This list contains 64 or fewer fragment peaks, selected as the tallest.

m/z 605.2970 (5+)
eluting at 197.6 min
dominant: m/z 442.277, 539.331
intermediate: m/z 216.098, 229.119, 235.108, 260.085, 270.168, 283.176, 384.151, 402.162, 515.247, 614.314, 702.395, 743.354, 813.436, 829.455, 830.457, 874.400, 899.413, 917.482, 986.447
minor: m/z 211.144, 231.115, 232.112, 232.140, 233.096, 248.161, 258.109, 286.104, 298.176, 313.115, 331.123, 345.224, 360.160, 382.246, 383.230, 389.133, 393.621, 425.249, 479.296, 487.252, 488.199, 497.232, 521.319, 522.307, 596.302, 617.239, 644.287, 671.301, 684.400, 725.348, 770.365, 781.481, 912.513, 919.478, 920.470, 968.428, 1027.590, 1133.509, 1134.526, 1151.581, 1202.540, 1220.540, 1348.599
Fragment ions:
232.140  y(2)
345.224  y(3)
442.277  y(4)
539.331  y(5)
270.168  y(5)++
702.395  y(6)
830.457  y(7)
917.482  y(8)
1151.581  y(10)
770.365  y(13)++
260.085  b(3)
331.123  b(4)
402.162  b(5)
515.247  b(6)
614.314  b(7)
743.354  b(8)
874.400  b(9)
425.249  y(4)-NH3
522.307  y(5)-NH3
313.115  b(4)-H2O
384.151  b(5)-H2O
497.232  b(6)-H2O
596.302  b(7)-H2O
725.348  b(8)-H2O
487.252  a(6)
211.144  internal PL
216.098  internal SQ
229.119  internal VE
231.115  internal MV
235.108  internal SF
258.109  internal DAA
283.176  internal PGK
360.160  internal VEM
382.246  internal VPGK
389.133  internal PMC(cam)
488.199  internal PMC(cam)V
617.239  internal PMC(cam)VE
671.301  internal PGKPMC(cam)
Putative peptide: SGDAAIVEMVPGKPMC(cam)VESFSQYPPLGR
Est. probability: 0.99
Other possibilities: nothing close
Formula: C132H208N34O41S3 | Calculated mass: 3021.4398 Da | Mass error: +2.9 ppm | Bond coverage: 16 of 27 | Protein: Elongation factor 1-alpha 2 (EEF1A2, Q05639) | Position in protein: 396-423 | Order taken from the database: S1-D3, V10-M15, C16-E18, S19-F20, G27-R28

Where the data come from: Sampled organism(s): Homo sapiens. The sample: material: cell line; strain: OVCAR5. The protease here was trypsin. The peptide ions were fragmented by HCD.